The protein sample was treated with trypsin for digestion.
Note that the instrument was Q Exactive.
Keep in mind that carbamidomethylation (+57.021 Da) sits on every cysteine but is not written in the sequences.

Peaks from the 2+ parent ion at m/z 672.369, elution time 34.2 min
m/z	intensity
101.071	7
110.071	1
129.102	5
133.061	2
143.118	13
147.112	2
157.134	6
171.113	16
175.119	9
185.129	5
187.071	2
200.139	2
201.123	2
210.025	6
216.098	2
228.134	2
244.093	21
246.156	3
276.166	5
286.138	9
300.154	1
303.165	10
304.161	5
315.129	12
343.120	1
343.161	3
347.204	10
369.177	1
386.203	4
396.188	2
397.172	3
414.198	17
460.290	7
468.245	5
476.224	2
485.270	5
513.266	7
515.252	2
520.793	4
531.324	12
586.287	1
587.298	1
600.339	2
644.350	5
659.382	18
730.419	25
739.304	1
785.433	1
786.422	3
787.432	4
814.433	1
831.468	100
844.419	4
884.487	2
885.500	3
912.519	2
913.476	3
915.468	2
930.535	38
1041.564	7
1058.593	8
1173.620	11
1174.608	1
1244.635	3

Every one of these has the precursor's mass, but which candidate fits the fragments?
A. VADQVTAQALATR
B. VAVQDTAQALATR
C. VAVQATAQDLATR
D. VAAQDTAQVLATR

A. Series b and y, matched ions: 15 for A, 12 for B, 7 for C and 8 for D.

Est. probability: 0.99
Peak assignments:
- 175.119: y1
- 276.166: y2
- 347.204: y3
- 460.290: y4
- 531.324: y5
- 659.382: y6
- 730.419: y7
- 831.468: y8
- 930.535: y9
- 1058.593: y10
- 1173.620: y11
- 171.113: b2
- 286.138: b3
- 414.198: b4
- 513.266: b5
- 814.433: y8-NH3
- 912.519: y9-H2O
- 1041.564: y10-NH3
- 520.793: y10-H2O^2+
- 396.188: b4-H2O
- 397.172: b4-NH3
- 143.118: a2
- 386.203: a4
- 485.270: a5
- 157.134: internal-AL-CO
- 185.129: internal-AL
- 187.071: internal-AD
- 200.139: internal-QV-CO
- 201.123: internal-VT
- 216.098: internal-DQ-CO
- 228.134: internal-QV
- 244.093: internal-DQ
- 315.129: internal-ADQ
- 343.161: internal-DQV
- 101.071: imm. Q